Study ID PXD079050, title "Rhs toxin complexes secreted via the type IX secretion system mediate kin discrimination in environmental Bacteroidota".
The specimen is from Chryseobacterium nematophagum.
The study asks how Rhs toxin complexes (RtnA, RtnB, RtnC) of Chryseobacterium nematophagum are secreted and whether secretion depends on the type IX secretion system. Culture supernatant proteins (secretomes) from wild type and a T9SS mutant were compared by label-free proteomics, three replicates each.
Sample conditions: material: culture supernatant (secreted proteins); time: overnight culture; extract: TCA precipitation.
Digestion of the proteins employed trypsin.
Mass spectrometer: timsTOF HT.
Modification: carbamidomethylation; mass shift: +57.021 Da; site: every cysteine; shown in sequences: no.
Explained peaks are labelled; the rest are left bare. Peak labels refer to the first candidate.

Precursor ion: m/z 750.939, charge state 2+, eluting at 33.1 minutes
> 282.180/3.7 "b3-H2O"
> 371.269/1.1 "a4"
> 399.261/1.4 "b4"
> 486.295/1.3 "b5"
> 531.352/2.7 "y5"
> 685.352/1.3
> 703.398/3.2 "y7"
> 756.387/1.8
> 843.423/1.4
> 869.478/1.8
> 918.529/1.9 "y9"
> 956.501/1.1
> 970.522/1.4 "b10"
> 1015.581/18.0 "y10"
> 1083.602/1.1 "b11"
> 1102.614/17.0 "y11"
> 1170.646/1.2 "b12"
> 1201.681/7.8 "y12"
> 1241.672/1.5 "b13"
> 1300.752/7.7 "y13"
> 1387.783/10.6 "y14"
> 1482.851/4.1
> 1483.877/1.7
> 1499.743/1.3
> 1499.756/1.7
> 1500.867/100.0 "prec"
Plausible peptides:
1. ISVVSPSKGDLSALK (almost certain)
PTMs: none; Elemental formula: C66H117N17O22; Matched intensity: 92%; Bonds covered: 11 of 14; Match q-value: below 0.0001; From protein: Uncharacterized protein (D1632_04670, A0A3M7LD73)